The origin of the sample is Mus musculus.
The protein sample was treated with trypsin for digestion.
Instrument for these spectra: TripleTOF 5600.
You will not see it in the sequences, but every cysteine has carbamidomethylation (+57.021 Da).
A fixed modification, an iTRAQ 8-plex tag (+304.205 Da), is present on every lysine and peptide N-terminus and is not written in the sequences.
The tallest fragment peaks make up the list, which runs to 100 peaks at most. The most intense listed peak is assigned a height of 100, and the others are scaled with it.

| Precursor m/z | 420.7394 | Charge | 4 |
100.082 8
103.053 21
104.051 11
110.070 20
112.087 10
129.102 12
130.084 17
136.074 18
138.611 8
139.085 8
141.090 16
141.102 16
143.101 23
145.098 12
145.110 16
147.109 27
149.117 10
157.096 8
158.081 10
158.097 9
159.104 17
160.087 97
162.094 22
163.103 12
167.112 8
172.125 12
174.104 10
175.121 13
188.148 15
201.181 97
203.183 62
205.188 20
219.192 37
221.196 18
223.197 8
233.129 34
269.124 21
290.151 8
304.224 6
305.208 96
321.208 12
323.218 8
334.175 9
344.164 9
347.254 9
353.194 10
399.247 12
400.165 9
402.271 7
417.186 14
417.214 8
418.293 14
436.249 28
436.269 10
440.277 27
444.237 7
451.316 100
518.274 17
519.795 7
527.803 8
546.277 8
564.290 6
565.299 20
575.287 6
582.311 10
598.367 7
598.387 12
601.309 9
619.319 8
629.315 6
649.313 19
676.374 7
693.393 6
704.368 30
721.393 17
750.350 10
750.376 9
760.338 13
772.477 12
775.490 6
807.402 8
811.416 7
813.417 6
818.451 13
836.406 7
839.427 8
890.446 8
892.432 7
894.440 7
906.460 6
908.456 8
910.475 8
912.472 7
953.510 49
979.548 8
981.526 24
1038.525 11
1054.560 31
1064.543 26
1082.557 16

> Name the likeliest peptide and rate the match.
MERPYTFK
How sure: 99%

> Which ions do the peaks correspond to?
104.051 -> M immonium, 112.087 -> R-NH3 immonium, 136.074 -> Y immonium, 436.249 -> b1, 451.316 -> y1, 565.299 -> b2, 598.387 -> y2, 693.393 -> a3, 704.368 -> b3-NH3, 721.393 -> b3, 818.451 -> b4, 981.526 -> b5, 1054.560 -> a6, 1064.543 -> b6-H2O, 1082.557 -> b6

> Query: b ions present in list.
b1, b2, b3, b4, b5 and b6.